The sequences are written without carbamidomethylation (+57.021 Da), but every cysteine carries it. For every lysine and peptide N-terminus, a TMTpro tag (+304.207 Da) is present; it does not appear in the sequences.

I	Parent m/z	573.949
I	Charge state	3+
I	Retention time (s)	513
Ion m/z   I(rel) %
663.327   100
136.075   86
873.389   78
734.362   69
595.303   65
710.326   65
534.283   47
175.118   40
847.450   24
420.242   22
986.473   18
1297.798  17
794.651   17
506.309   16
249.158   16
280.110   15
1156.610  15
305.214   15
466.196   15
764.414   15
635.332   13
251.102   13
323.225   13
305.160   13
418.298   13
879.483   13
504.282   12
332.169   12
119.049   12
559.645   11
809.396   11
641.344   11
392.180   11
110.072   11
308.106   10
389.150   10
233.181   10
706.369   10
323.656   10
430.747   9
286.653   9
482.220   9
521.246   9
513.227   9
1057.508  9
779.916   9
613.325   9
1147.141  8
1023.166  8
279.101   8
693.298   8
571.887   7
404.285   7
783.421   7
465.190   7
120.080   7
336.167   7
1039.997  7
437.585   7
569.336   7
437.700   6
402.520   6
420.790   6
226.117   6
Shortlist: {"DNEALYDICFR": "99%"}
Elemental formula: C69[13C]7H115N17[15N]2O24S; Calculated monoisotopic mass: 1718.8259 Da; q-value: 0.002; Termini: one end was not made by the enzyme; Stretches of unproven order: C9-F10
Fragment assignments: {"175.118": "y1", "482.220": "y3", "595.303": "y4", "710.326": "y5", "873.389": "y6", "986.473": "y7", "1057.508": "y8", "420.242": "b1", "534.283": "b2", "663.327": "b3", "734.362": "b4", "847.450": "b5", "305.160": "y2-NH3", "465.190": "y3-NH3", "693.298": "y5-NH3", "635.332": "a3", "706.369": "a4", "280.110": "int CF-CO", "308.106": "int CF", "389.150": "int DIC", "392.180": "int LYD", "120.080": "F immonium", "136.075": "Y immonium", "305.214": "intact tag"}

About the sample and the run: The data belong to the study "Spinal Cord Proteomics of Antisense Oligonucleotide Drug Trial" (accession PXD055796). Species sampled: Homo sapiens. Recorded for this sample: run type: fraction series; material: spinal cord tissue; extract: high-pH reversed-phase peptide fraction; fraction: 54. The protein sample was treated with trypsin for digestion. Instrument: Orbitrap Astral (fragmentation by HCD).